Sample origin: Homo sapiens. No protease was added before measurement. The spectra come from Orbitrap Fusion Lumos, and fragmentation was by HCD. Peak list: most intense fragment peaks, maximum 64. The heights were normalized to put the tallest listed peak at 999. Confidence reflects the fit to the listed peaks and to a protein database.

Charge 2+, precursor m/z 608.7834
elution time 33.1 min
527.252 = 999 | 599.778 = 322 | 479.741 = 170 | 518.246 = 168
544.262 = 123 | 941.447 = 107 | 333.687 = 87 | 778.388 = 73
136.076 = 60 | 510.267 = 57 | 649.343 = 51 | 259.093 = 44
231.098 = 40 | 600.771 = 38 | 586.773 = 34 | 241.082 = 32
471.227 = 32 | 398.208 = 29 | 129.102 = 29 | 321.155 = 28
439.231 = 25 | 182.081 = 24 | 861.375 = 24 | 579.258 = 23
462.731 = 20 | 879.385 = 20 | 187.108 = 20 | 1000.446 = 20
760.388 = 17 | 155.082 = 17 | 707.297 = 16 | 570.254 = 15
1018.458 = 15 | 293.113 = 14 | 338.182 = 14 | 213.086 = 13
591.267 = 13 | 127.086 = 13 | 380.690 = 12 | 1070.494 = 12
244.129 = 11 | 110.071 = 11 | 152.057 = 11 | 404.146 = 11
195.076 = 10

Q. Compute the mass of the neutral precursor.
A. The neutral mass is 1215.552 Da, from (m/z − 1.00728) × 2.

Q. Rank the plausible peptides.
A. EEYERATRY
Confidence in the match: 99%

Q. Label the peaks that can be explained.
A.
m/z 136.076: imm Y
m/z 182.081: y1
m/z 231.098: a2
m/z 241.082: b2-H2O
m/z 259.093: b2
m/z 293.113: int(EY)
m/z 321.155: y2-NH3
m/z 333.687: y5++
m/z 338.182: y2
m/z 398.208: y6++
m/z 404.146: b3-H2O
m/z 439.231: y3
m/z 471.227: y7-NH3++
m/z 479.741: y7++
m/z 510.267: y4
m/z 518.246: b8++
m/z 544.262: y8++
m/z 599.778: precursor-H2O++
m/z 649.343: y5-NH3
m/z 707.297: b5
m/z 778.388: y6-NH3
m/z 861.375: b7-H2O
m/z 879.385: b7
m/z 941.447: y7-NH3
m/z 1018.458: b8-NH3
m/z 1070.494: y8-NH3

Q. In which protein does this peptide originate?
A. Cytoplasmic FMR1-interacting protein 1 (CYFIP1, Q7L576), residues 433 to 441; number of other genes with the same peptide: 1.